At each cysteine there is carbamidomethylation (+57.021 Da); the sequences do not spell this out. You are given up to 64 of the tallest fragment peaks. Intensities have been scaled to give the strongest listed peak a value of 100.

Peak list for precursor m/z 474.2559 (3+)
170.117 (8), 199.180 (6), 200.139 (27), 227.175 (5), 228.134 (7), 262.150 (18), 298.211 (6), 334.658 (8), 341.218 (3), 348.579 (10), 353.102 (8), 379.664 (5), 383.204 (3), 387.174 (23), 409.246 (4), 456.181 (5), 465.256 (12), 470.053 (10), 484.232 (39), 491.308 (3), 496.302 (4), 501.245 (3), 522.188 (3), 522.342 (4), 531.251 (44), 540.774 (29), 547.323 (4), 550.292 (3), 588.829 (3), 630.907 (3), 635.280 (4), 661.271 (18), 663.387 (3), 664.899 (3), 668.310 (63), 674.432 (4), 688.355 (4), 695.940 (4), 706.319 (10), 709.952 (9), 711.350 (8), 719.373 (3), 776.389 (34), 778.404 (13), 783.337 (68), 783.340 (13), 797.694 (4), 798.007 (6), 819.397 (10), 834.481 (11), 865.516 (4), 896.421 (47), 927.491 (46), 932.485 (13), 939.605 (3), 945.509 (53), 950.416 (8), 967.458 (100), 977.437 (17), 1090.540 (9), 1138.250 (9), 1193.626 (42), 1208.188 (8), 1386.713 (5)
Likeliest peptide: NILIAIDHGPDSR
Probability: 0.99
Close rivals: none
Theoretical neutral mass: 1419.7470 Da
Precursor error: -0.8 ppm
Protein: UspA domain-containing protein (LOC112290450, A9SXI0)
Residues: 32-44
Organism: Physcomitrium patens
Order not shown by the fragments: N1-I2, G9-D11, S12-R13
Marked peaks:
internal IL-CO 199.180
a2 200.139
internal IL 227.175
b2 228.134
y2 262.150
internal LIA 298.211
y6 2+ 334.658
b3 341.218
y9 2+ 484.232
y5 531.251
y10 2+ 540.774
y6 668.310
y7 783.337
y8 896.421
y9 967.458
y11 1193.626

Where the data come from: Species: Physcomitrium patens. The digest was prepared with trypsin. The instrument was LTQ Orbitrap Velos.